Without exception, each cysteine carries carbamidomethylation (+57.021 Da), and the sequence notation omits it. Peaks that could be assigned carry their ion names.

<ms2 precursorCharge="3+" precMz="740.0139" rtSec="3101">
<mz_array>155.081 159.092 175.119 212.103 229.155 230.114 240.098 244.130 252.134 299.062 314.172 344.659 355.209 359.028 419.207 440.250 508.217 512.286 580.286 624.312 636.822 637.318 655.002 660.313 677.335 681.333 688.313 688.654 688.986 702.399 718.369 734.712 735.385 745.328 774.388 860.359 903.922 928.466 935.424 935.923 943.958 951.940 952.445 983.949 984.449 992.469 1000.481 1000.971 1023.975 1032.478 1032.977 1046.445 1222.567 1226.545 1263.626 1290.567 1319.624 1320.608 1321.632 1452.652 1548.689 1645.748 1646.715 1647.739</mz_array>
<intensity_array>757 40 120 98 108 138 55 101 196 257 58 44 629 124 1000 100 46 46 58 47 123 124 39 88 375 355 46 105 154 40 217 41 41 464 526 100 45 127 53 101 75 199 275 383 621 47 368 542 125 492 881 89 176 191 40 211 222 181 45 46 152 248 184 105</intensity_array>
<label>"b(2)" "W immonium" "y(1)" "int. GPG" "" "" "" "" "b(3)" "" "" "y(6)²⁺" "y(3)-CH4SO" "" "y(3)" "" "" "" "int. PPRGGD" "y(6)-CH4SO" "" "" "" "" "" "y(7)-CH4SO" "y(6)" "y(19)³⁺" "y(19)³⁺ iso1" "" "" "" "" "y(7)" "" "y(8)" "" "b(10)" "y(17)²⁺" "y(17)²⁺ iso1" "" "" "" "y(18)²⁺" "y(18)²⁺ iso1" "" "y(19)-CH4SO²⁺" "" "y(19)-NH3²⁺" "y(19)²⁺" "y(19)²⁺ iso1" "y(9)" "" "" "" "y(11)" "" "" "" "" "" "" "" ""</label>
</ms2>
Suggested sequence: GPPPPPRGGDPFWDGPGDPM(+15.99)R
Estimated probability: 99%
Molecular formula: C99H140N28O29S
Calculated mass: 2217.0062 Da
Error: +6.2 ppm
Matched intensity: 59%
Protein match: Serine/threonine-protein phosphatase 1 regulatory subunit 10 (PPP1R10, Q96QC0)
Location: 668-688
Protein's organism: Homo sapiens
Order taken from the database: G1-P2, P5-D10, P11-F12, P16-D18, P19-M20

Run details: The sample under study is from Homo sapiens. Fragmentation technique: HCD.